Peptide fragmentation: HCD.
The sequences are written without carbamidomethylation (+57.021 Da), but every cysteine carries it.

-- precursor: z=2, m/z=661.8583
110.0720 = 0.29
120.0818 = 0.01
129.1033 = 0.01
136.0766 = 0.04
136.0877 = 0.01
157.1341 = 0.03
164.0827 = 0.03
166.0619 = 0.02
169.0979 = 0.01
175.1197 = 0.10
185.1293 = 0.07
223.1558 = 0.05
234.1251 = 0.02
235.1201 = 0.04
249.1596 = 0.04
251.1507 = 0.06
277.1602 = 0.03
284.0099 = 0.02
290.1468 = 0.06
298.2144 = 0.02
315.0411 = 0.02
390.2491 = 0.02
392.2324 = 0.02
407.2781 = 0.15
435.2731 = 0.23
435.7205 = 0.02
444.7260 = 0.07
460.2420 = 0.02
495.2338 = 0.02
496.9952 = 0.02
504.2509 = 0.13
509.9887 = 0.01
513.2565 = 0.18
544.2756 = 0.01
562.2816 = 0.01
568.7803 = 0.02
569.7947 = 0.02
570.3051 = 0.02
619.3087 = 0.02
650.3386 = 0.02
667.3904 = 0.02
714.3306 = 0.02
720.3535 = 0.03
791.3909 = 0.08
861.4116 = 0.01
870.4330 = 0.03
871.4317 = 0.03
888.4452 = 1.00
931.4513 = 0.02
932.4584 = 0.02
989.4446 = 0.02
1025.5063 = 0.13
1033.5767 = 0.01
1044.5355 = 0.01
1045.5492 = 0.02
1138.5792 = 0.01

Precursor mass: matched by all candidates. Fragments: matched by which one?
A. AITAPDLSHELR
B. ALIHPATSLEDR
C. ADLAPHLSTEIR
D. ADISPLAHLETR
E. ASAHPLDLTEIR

Candidate B.

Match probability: 0.99
Assigned peaks: 110.07 imm(H), 157.13 a2, 169.10 PA internal, 175.12 y1, 185.13 b2, 223.16 IH-CO internal, 235.12 HP internal, 251.15 IH internal, 290.15 y2, 298.21 b3, 407.28 a4, 435.27 b4, 435.72 y8-H2O++, 444.73 y8++, 504.25 y9-H2O++, 513.26 y9++, 569.79 y10++, 619.31 y5, 720.35 y6, 791.39 y7, 870.43 y8-H2O, 871.43 y8-H2O isotope, 888.45 y8, 1025.51 y9, 1033.58 b10, 1138.58 y10